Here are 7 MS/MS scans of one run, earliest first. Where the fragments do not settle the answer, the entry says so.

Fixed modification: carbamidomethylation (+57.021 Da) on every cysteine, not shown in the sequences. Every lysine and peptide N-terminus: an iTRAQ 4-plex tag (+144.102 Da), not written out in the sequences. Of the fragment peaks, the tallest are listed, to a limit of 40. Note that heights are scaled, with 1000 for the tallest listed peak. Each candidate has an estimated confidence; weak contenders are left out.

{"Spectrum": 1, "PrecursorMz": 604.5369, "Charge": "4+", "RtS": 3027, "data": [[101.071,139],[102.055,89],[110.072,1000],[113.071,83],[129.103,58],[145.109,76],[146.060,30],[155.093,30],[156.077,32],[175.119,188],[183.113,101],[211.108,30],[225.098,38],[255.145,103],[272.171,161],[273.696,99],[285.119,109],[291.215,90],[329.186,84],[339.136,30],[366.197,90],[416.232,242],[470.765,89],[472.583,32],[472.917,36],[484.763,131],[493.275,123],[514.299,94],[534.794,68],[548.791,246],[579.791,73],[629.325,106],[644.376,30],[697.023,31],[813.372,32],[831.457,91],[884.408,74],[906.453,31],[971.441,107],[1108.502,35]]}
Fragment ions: [(110.072, "Imm-H"), (548.791, "b8++"), (416.232, "b6++"), (175.119, "y1"), (272.171, "y2"), (101.071, "Imm-Q"), (484.763, "b7++"), (971.441, "y9-H3PO4"), (629.325, "y5"), (255.145, "y2-NH3"), (514.299, "y4"), (831.457, "b6"), (366.197, "b8+++"), (102.055, "Imm-E"), (145.109, "whole tag"), (884.408, "y8-H3PO4"), (225.098, "int. HS"), (1108.502, "y10-H3PO4"), (813.372, "y7-H3PO4")]
Likeliest peptide: KQGGGDHQIHSAS(ph)DDEIPR, probability 0.95
PTMs: phosphorylation on S13
Calculated monoisotopic mass: 2414.1220 Da
Error: -1.4 ppm
Intensity explained: 70%
Order taken from the database: K1-D6, I9-D14, E16-I17

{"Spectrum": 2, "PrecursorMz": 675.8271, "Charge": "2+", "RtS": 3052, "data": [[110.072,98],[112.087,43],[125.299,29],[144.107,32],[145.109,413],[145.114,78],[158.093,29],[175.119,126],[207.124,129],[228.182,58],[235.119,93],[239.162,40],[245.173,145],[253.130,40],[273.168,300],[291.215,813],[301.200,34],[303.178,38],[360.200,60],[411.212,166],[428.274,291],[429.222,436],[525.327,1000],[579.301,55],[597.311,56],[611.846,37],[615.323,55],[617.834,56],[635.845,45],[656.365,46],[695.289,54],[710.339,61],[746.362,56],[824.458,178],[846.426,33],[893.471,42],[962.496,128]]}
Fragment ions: [(525.327, "y3"), (291.215, "y1"), (429.222, "b3-H3PO4"), (145.109, "whole tag"), (273.168, "b1"), (428.274, "y2"), (824.458, "y6"), (245.173, "a1"), (207.124, "int. PH-CO"), (110.072, "Imm-H"), (235.119, "int. PH"), (360.200, "b2"), (597.311, "b5-H3PO4"), (695.289, "b5"), (656.365, "y4"), (893.471, "y7-H3PO4")]
Likeliest peptide: QSS(ph)PAMPHK, probability 0.99
PTMs: phosphorylation on S3
Calculated monoisotopic mass: 1349.6407 Da
Error: -0.7 ppm
Intensity explained: 77%
Order taken from the database: P4-A5

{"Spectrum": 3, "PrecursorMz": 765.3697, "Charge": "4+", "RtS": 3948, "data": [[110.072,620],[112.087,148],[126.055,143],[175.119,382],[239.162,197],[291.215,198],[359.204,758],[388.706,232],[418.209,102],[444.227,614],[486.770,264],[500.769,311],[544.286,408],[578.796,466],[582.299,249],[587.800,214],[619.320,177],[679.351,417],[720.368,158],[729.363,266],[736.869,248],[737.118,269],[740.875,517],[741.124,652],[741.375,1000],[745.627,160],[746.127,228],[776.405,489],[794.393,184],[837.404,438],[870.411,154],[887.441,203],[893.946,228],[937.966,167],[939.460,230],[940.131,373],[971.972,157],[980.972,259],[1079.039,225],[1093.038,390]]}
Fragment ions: [(741.375, "p-H3PO4++++ 2nd isotope"), (359.204, "y3"), (741.124, "p-H3PO4++++ isotope"), (110.072, "Imm-H"), (444.227, "b8++"), (740.875, "p-H3PO4++++"), (776.405, "y8-H3PO4"), (578.796, "b11-H2O++"), (837.404, "y16-H3PO4++"), (679.351, "y7-H3PO4"), (544.286, "b10++"), (1093.038, "b20++"), (175.119, "y1"), (500.769, "b9++"), (980.972, "y19-H3PO4++"), (582.299, "y6-H3PO4"), (388.706, "y8-H3PO4++"), (893.946, "y17-H3PO4++"), (587.800, "b11++"), (887.441, "b8"), (870.411, "b8-NH3"), (112.087, "Imm-R-NH3")]
Likeliest peptide: GGSRPSSNLSSLSTASEREHPPPGS(ph)PSR, probability 0.90
PTMs: phosphorylation on S25
Calculated monoisotopic mass: 3057.4387 Da
Error: +3.6 ppm
Intensity explained: 71%
Order taken from the database: G1-N8, L12-H20, P21-S25, P26-S27

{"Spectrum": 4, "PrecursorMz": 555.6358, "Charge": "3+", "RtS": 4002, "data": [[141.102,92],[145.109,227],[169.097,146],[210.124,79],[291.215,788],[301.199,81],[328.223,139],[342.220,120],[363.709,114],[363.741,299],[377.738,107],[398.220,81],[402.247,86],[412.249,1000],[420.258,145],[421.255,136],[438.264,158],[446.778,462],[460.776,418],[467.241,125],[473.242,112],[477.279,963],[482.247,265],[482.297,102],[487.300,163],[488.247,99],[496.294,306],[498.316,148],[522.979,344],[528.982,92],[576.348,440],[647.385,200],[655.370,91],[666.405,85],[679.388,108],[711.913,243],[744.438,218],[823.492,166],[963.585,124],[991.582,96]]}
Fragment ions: [(412.249, "b7-H3PO4++"), (477.279, "y3"), (291.215, "y1"), (576.348, "y4"), (460.776, "b8-H3PO4++"), (522.979, "p-H3PO4+++"), (496.294, "b9-H3PO4++"), (145.109, "whole tag"), (744.438, "y6"), (647.385, "y5"), (823.492, "b7-H3PO4"), (498.316, "b3-NH3"), (169.097, "int. PA"), (420.258, "y2"), (342.220, "b5++"), (377.738, "b6++"), (991.582, "b9-H3PO4"), (141.102, "int. PA-CO"), (655.370, "y12-H3PO4++"), (402.247, "y2-H2O"), (666.405, "b5-NH3")]
Likeliest peptide: LTRPAAS(ph)PAVGEK, probability 0.99
PTMs: phosphorylation on S7
Calculated monoisotopic mass: 1663.8902 Da
Error: -2.8 ppm
Intensity explained: 67%
Order taken from the database: L1-A5

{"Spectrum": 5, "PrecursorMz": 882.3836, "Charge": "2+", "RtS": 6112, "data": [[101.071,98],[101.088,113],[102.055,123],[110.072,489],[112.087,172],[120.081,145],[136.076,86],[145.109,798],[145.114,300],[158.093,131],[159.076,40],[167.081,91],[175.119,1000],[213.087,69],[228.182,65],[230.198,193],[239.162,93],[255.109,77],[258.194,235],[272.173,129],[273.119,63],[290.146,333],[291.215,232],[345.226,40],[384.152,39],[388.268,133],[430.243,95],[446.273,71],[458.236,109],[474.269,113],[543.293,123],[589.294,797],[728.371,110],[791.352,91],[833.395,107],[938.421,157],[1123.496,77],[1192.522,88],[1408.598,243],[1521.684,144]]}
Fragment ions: [(175.119, "y1"), (145.109, "whole tag"), (589.294, "y5"), (290.146, "y2"), (1408.598, "y13-H3PO4"), (258.194, "b1"), (230.198, "a1"), (112.087, "Imm-R-NH3"), (938.421, "y8"), (120.081, "Imm-F"), (158.093, "y1-NH3"), (102.055, "Imm-E"), (543.293, "b4-H3PO4"), (474.269, "b3"), (728.371, "b6-H3PO4"), (833.395, "p-H3PO4++"), (101.071, "Imm-Q"), (791.352, "y7"), (1192.522, "y11-H3PO4"), (1123.496, "y10"), (446.273, "a3"), (273.119, "y2-NH3"), (345.226, "b2")]
Likeliest peptide: ISES(ph)GQFSDGLEDR, probability 0.99
PTMs: phosphorylation on S4
Calculated monoisotopic mass: 1762.7533 Da
Error: -0.4 ppm
Intensity explained: 70%
Order taken from the database: G5-Q6, S8-D9, G10-E12

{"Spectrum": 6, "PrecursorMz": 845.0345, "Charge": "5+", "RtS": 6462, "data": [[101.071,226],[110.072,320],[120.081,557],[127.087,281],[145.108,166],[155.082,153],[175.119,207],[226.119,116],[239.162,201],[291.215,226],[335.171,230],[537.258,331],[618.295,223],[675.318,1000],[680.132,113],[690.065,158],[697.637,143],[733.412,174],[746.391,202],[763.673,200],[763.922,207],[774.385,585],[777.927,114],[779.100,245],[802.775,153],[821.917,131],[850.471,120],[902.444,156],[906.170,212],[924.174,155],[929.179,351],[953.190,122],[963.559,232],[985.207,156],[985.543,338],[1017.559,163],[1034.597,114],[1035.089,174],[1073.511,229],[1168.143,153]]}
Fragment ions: [(675.318, "b8"), (774.385, "b9"), (120.081, "Imm-F"), (110.072, "Imm-H"), (127.087, "int. GP-CO"), (963.559, "y16++"), (1073.511, "b12"), (101.071, "Imm-Q"), (291.215, "y1"), (618.295, "b7"), (906.170, "y24+++"), (746.391, "a9"), (145.108, "whole tag"), (690.065, "y18+++"), (902.444, "b10"), (155.082, "int. GP"), (850.471, "y6-NH3"), (1034.597, "y18++")]
Likeliest peptide: AGSGSGGGVQNGPPAS(ph)PTLAHEAAPLPSGRPRPTTNLFTK, probability 0.50; else AGSGSGGGVQNGPPASPT(ph)LAHEAAPLPSGRPRPTTNLFTK, probability 0.05

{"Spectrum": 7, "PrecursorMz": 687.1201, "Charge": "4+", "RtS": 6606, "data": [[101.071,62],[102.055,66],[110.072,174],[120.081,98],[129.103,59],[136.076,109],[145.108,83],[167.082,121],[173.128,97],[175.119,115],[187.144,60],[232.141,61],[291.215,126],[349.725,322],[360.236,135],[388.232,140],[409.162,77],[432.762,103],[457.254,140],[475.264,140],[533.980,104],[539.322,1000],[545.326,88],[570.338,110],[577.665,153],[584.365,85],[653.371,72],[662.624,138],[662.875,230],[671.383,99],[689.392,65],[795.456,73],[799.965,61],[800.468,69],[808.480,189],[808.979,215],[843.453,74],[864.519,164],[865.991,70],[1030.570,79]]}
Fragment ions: [(349.725, "y5++"), (662.875, "p-H3PO4++++ isotope"), (808.979, "y14-H3PO4++ isotope"), (808.480, "y14-H3PO4++"), (864.519, "y7-H3PO4"), (475.264, "b4"), (457.254, "b4-H2O"), (388.232, "b3"), (662.624, "p-H3PO4++++"), (360.236, "a3"), (291.215, "y1"), (570.338, "b5-H2O"), (432.762, "y7-H3PO4++"), (671.383, "b6-H2O"), (584.365, "y4-NH3"), (145.108, "whole tag"), (1030.570, "y18-H3PO4++"), (653.371, "int. PVRTAQ"), (865.991, "y15-H3PO4++"), (689.392, "b6"), (101.071, "Imm-Q"), (232.141, "b1")]
Likeliest peptide: SGVSITIDDPVRTAQVPS(ph)PPRGK, probability 0.90
PTMs: phosphorylation on S18
Calculated monoisotopic mass: 2744.4466 Da
Error: +1.7 ppm
Intensity explained: 52%
Order taken from the database: G2-V3, I5-T6, I7-S18, P19-G22

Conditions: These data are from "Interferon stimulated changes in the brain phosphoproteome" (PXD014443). The specimen is from Mus musculus. Conditions of this sample: material: primary astrocytes; extract: singly phosphorylated peptides; fraction: 2. Digestion enzyme: trypsin. Acquired on Q Exactive.